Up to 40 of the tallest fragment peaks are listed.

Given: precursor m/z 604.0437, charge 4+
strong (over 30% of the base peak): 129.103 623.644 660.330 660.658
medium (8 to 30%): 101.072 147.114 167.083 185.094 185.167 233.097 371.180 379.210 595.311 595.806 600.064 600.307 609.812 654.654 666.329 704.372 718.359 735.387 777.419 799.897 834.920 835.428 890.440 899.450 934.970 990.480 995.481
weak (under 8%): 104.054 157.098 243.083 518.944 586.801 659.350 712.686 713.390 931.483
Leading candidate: EMGVQAEDEHRKLGEEAAASGAK 0.90
Chemical formula: C98H161N31O38S
Theoretical neutral mass: 2412.1340 Da
Precursor mass error: +4.9 ppm
Share of listed intensity explained: 44%
Bonds covered: 7 of 22
From protein: UDP-N-acetylmuramoyl-tripeptide--D-alanyl-D-alanine ligase (murF, A0A4V0YQL1)
Location: 369-391
Measured neutral mass: 2412.146 Da
Peak annotations: y1-H2O+ = 129.10 | y18+++ = 623.64 | y21+++ = 718.36 | y19+++ = 666.33 | a2+ = 233.10 | y18++ = 934.97 | y17-H2O++ = 890.44 | y1+ = 147.11 | y17++ = 899.45 | y14-NH3++ = 704.37 | y16++ 13C = 835.43 | y15++ = 777.42 | imm Q = 101.07 | y16++ = 834.92 | y19-NH3++ = 990.48 | imm M = 104.05 | b2-H2O+ = 243.08

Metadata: The digesting enzyme was trypsin. Fragmentation by HCD; spectra measured on Orbitrap Exploris 480.